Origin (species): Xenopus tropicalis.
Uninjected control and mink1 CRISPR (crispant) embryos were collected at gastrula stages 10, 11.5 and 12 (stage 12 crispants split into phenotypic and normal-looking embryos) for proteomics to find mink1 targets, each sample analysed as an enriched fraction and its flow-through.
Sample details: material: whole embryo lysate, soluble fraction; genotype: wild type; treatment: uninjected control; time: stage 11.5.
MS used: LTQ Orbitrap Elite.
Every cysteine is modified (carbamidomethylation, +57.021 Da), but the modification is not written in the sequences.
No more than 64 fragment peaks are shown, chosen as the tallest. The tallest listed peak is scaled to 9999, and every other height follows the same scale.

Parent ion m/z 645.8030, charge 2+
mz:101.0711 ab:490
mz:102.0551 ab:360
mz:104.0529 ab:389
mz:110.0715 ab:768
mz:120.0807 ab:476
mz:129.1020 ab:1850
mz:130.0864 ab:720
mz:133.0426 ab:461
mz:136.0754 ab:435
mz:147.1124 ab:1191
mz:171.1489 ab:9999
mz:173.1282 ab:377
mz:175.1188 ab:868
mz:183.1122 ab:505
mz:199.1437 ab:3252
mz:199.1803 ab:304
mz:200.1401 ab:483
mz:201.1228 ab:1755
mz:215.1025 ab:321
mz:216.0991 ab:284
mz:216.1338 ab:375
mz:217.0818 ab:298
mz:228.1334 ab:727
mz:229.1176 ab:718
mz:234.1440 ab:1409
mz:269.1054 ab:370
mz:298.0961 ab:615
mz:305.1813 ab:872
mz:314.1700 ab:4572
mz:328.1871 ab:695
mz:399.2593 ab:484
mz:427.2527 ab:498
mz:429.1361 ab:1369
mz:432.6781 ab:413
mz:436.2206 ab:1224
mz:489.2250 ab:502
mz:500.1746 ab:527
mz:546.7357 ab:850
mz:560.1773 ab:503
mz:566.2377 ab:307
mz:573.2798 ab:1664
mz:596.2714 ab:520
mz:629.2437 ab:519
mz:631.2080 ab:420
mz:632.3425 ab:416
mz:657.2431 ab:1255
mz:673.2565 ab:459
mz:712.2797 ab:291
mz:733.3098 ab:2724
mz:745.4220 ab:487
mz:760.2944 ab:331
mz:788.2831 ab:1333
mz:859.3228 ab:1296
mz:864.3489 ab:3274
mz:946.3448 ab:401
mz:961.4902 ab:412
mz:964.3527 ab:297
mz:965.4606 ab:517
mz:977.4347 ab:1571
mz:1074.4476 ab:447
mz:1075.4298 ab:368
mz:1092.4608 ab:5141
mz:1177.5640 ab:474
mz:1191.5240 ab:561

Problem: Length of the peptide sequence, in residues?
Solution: A total of 11 residues.

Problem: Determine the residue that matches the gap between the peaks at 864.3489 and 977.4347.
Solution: The observed gap, 113.0858, agrees with the residue mass of leucine or isoleucine (L/I), 113.0841.

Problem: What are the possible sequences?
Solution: VVDLMCHMASK (confidence 0.99)

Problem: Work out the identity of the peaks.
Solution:
- y1, 147.1124
- y2, 234.1440
- y3, 305.1813
- y4, 436.2206
- y5, 573.2798
- y6, 733.3098
- y7, 864.3489
- y7²⁺, 432.6781
- y8, 977.4347
- y8²⁺, 489.2250
- y9, 1092.4608
- y9²⁺, 546.7357
- y10, 1191.5240
- y10²⁺, 596.2714
- b2, 199.1437
- b3, 314.1700
- b4, 427.2527
- y1-H2O, 129.1020
- y1-NH3, 130.0864
- y2-H2O, 216.1338
- y9-H2O, 1074.4476
- y9-NH3, 1075.4298
- a2, 171.1489
- a4, 399.2593
- int DL-CO, 201.1228
- int VD, 215.1025
- int DL, 229.1176
- int HM, 269.1054
- int CH, 298.0961
- int VDL, 328.1871
- int MCH, 429.1361
- int CHMA, 500.1746
- int MCHM, 560.1773
- imm(M), 104.0529
- imm(H), 110.0715
- imm(C(cam)), 133.0426

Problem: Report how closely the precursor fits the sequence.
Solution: Calc. m/z 645.8038, error -1.2 ppm.

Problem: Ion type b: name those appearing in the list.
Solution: b2, b3 and b4.